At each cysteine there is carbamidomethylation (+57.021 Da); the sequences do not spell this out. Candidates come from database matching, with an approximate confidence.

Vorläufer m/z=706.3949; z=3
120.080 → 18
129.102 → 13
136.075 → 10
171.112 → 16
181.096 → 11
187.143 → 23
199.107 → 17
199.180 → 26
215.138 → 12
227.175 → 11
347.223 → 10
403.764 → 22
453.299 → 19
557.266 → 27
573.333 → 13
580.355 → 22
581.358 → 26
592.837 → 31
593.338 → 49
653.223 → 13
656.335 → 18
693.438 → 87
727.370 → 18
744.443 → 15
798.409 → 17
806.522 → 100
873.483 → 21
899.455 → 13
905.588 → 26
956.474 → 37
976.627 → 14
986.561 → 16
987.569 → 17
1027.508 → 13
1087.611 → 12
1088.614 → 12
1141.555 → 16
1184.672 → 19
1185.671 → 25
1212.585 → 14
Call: [Carbamyl]-GRLPLLLVANAGTAAVGHTDK (0.99)
Mods: carbamylation on the N-terminus; Chemical formula: C92H157N29O28; Theoretical neutral mass: 2116.1753 Da; Explained intensity: 63%; Precursor neutral mass: 2116.163 Da
Interpreted peaks:
y5: 557.266
y6: 656.335
y7: 727.370
y8: 798.409
y9: 899.455
y10: 956.474
y11: 1027.508
y12: 1141.555
y13: 1212.585
b5: 580.355
b6: 693.438
b6²⁺: 347.223
b7: 806.522
b7²⁺: 403.764
b8: 905.588
b8²⁺: 453.299
b9: 976.627
b11²⁺: 581.358
y1-H2O: 129.102
VA internal: 171.112
LL-CO internal: 199.180
LL internal: 227.175

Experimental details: The sample is from Homo sapiens. Conditions of this sample: run type: fraction series; strain: HEK293; material: cells; dose: 1 mg peptide; fraction: 06. Enzymatic digestion was performed using trypsin. Acquired with HCD fragmentation.